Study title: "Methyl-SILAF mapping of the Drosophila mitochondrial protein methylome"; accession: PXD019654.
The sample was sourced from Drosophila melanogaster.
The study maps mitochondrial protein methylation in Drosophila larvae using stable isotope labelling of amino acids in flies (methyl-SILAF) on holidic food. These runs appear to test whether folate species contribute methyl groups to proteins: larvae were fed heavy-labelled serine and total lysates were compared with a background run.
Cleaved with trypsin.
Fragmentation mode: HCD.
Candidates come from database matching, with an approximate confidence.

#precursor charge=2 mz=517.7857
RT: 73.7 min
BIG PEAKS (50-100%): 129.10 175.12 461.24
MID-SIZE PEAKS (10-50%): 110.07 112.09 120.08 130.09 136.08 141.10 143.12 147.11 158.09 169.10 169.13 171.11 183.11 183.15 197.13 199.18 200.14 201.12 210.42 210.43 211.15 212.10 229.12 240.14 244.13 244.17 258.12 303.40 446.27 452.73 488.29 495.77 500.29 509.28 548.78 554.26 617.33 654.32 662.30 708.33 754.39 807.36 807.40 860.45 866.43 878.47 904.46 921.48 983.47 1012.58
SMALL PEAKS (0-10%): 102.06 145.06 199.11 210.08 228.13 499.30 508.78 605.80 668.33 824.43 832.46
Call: IPVGAETLGR and a sodium ion in place of a proton (+21.982 Da), position not fixed by the fragments
How sure: 0.90
Precursor neutral mass: 1033.557 Da
Matched peaks: 175.12 is y1+ | 461.24 is y9++ | 860.45 is b9+ | 708.33 is y7-NH3+ | 452.73 is y9-NH3++ | 211.15 is b2+ | 183.15 is a2+ | 921.48 is y9+ | 904.46 is y9-NH3+ | 158.09 is y1-NH3+ | 509.28 is precursor-NH3++ | 112.09 is imm(R-NH3) | 446.27 is y4+ | 807.40 is y8-NH3+ | 508.78 is precursor-H2O++ | 824.43 is y8+ | 832.46 is a9+ | 228.13 is internal VGA